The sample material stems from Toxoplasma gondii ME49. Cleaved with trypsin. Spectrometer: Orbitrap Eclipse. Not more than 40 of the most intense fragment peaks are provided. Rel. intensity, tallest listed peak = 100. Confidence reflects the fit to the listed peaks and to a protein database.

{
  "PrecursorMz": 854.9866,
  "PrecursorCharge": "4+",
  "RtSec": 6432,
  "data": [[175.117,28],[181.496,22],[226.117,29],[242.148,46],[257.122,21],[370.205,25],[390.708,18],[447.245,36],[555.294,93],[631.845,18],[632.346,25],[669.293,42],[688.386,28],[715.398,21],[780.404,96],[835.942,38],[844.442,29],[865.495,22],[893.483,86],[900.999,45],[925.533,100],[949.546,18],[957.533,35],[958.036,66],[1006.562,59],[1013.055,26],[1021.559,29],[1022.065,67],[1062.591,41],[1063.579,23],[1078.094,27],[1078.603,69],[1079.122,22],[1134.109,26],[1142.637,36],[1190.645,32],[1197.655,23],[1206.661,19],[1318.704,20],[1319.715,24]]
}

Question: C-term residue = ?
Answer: That is arginine (R).

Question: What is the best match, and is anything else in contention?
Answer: {"RQQAAPQLLQQLQLLQQLQQHPLNIEAIR": 0.99}

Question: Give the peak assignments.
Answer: 925.53 = y8, 780.40 = b7, 555.29 = b5, 893.48 = b8, 1078.60 = y18²⁺ iso1, 1022.07 = y17²⁺ iso1, 958.04 = y16²⁺ iso1, 1006.56 = b9, 242.15 = int. QL, 901.00 = y15²⁺, 1062.59 = y9, 835.94 = y14-NH3²⁺, 447.25 = b8²⁺, 957.53 = y16²⁺, 1190.65 = y10, 844.44 = y14²⁺, 1021.56 = y17²⁺, 226.12 = int. PQ, 688.39 = b12²⁺, 175.12 = y1, 1078.09 = y18²⁺, 1013.06 = y17-NH3²⁺, 370.21 = int. LQQ, 632.35 = b11²⁺ iso1, 1319.72 = y11 iso1, 1197.66 = y20-NH3²⁺, 865.50 = b15²⁺, 257.12 = int. QQ, 715.40 = y6, 1318.70 = y11, 631.85 = b11²⁺, 390.71 = b7²⁺

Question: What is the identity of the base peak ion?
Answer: m/z 925.533 is y8: the last 8 residues (PLNIEAIR), charge 1+.

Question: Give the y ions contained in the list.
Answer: y1, y6, y8, y9, y10, y11, y14, y15, y16, y17 and y18.

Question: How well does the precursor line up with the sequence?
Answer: We calculate m/z 854.9864, so the error is +0.3 ppm.

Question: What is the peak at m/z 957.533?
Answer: m/z 957.533, ion y16²⁺, the last 16 residues (LLQQLQQHPLNIEAIR), charge 2+.